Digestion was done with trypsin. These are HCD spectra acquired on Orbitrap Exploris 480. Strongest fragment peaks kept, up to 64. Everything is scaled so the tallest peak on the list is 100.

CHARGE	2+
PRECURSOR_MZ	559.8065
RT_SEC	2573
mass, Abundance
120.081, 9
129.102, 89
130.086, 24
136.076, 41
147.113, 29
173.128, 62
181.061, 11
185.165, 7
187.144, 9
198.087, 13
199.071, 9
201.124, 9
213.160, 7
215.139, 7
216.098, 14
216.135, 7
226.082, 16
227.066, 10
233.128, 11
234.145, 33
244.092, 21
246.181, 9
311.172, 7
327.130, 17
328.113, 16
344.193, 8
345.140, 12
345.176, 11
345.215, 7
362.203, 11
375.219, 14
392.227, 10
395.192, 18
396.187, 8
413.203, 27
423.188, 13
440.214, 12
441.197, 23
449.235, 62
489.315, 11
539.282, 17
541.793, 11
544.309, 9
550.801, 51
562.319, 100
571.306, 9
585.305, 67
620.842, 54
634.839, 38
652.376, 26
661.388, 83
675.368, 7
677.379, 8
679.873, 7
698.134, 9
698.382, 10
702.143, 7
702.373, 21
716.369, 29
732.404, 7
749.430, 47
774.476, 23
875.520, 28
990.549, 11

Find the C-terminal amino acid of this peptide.
K, that is, lysine.

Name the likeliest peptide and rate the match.
QDTLVLSQSK (0.99)

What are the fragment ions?
129.102 → y_1-H2O
130.086 → y_1-NH3
147.113 → y_1
173.128 → internal-LS-CO
185.165 → internal-LV-CO
187.144 → internal-TL-CO
201.124 → internal-LS
213.160 → internal-LV
215.139 → internal-TL
216.098 → a_2
216.135 → y_2-H2O
226.082 → b_2-H2O
227.066 → b_2-NH3
234.145 → y_2
244.092 → b_2
327.130 → b_3-H2O
328.113 → b_3-NH3
344.193 → y_3-H2O
345.140 → b_3
345.176 → y_3-NH3
362.203 → y_3
440.214 → b_4-H2O
441.197 → b_4-NH3
449.235 → y_4
539.282 → b_5-H2O
544.309 → y_5-H2O
550.801 → precursor-H2O^2
562.319 → y_5
661.388 → y_6
774.476 → y_7
875.520 → y_8
990.549 → y_9

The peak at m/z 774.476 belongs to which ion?
At m/z 774.476 the ion is y_7, which denotes the last 7 residues (LVLSQSK), charge 1+.

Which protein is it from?
FACT complex subunit (LOC113504542, A0A7E5WQQ8), residues 654 to 663.

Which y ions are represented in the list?
y1, y2, y3, y4, y5, y6, y7, y8 and y9.

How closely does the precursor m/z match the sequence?
The error is +0.5 ppm relative to the theoretical m/z of 559.8062.